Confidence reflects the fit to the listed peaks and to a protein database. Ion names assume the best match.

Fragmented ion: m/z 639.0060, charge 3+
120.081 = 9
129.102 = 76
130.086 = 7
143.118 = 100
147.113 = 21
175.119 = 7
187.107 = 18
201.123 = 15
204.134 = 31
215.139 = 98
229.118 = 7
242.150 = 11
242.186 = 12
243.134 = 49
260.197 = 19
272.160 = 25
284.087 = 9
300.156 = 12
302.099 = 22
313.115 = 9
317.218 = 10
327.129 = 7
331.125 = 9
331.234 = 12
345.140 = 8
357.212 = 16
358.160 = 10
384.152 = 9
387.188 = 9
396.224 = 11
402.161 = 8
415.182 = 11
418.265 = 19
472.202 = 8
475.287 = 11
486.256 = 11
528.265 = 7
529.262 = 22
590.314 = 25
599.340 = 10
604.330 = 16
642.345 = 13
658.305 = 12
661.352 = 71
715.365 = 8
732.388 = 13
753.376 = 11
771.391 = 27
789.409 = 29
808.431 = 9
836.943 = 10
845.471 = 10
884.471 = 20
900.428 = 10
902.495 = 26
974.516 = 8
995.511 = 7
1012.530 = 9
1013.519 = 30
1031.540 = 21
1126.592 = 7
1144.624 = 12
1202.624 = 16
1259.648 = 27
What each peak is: 204.13 is y2; 317.22 is y3; 475.29 is y5; 590.31 is y6; 661.35 is y7; 789.41 is y8; 902.50 is y9; 1031.54 is y10; 1144.62 is y11; 1259.65 is y12; 808.43 is y15(2+); 836.94 is y16(2+); 243.13 is b2; 300.16 is b3; 415.18 is b4; 528.27 is b5; 771.39 is b7; 884.47 is b8; 1013.52 is b9; 1126.59 is b10; 187.11 is y2-NH3; 753.38 is b7-H2O; 995.51 is b9-H2O; 215.14 is a2; 272.16 is a3; 387.19 is a4; 201.12 is internal DL-CO; 229.12 is internal DL; 242.15 is internal LQ; 242.19 is internal LK; 284.09 is internal EGD-H2O; 302.10 is internal EGD; 345.14 is internal ADSA; 357.21 is internal DLK; 358.16 is internal DLE; 402.16 is internal QADS; 486.26 is internal KDLE
Matches:
  LEGDLKDLELQADSAIKG, 99%
Modifications: none
Monoisotopic mass: 1913.9946 Da
Error: +0.8 ppm
Intensity explained: 61%
Bond coverage: 14 of 17

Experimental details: Sampled organism(s): Homo sapiens. Recorded for this sample: clinical group: histologically normal; time: adult; material: urinary bladder; extract: SDS-PAGE gel protein fractionation; method: gel fractionation, LTQ Orbitrap Elite; fraction: 09. Fragmentation: HCD.